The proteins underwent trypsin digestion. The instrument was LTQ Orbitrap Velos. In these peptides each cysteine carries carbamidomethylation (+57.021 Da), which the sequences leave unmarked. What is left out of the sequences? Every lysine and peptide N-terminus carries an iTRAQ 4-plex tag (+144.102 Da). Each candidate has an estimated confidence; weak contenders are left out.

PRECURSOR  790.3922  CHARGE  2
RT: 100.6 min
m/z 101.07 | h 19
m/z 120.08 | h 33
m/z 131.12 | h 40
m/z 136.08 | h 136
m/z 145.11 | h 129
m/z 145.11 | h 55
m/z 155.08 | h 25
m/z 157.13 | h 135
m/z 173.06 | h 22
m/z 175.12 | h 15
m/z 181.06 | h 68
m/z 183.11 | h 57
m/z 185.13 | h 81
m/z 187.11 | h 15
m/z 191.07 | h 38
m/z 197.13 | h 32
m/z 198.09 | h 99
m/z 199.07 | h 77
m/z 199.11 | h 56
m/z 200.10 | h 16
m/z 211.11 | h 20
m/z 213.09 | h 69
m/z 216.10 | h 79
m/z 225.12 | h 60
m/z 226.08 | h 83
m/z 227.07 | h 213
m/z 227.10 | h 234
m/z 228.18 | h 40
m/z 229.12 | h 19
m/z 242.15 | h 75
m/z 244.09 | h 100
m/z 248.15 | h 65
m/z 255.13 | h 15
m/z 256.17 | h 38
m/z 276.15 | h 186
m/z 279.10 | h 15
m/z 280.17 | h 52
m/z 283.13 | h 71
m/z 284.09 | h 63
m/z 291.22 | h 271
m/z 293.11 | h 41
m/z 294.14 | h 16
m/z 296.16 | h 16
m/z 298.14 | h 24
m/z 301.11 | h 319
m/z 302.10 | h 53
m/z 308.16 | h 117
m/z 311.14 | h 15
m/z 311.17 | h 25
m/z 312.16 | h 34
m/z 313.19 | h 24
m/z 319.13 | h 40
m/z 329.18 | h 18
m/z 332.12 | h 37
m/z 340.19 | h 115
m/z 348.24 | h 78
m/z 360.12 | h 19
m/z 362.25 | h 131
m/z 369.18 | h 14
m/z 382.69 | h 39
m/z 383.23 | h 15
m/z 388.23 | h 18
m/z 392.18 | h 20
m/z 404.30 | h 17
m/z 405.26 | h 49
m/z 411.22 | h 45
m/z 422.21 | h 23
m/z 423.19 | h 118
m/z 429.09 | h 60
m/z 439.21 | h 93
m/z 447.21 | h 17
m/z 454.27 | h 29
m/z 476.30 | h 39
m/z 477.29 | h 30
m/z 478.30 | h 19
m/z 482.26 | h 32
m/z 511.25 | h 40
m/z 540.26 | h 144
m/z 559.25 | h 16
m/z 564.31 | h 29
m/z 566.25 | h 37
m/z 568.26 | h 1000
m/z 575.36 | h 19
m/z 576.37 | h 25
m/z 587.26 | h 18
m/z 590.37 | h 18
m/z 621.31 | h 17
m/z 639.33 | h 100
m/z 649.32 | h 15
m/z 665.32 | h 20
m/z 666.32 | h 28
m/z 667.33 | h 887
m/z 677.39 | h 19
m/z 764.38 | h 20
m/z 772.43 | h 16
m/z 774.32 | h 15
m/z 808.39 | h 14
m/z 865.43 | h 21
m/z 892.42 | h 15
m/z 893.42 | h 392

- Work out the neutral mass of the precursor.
  The neutral mass is 1578.770 Da, from (m/z − 1.00728) × 2.

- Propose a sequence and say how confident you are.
  MYEVPELAAIQDG [99%]

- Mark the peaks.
  imm Q at 101.07, imm Y at 136.08, LA-CO internal at 157.13, y(2)-H2O at 173.06, LA internal at 185.13, y(2) at 191.07, VP internal at 197.13, PE-CO internal at 199.11, EV-H2O internal at 211.11, QD-CO internal at 216.10, PE internal at 227.10, EV internal at 229.12, IQ internal at 242.15, QD internal at 244.09, a(1) at 248.15, LAA internal at 256.17, b(1) at 276.15, YE internal at 293.11, y(3)-H2O at 301.11, y(3)-NH3 at 302.10, AIQ internal at 313.19, y(3) at 319.13, PEL internal at 340.19, YEV internal at 392.18, a(2) at 411.22, b(2) at 439.21, PELAA internal at 482.26, a(3) at 540.26, b(3) at 568.26, a(4) at 639.33, b(4)-H2O at 649.32, b(4) at 667.33, b(5) at 764.38, a(6) at 865.43, b(6) at 893.42

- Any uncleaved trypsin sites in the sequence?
  No missed sites.

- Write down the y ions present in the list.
  y2 and y3.

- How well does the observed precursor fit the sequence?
  We calculate m/z 790.3933, so the error is -1.5 ppm.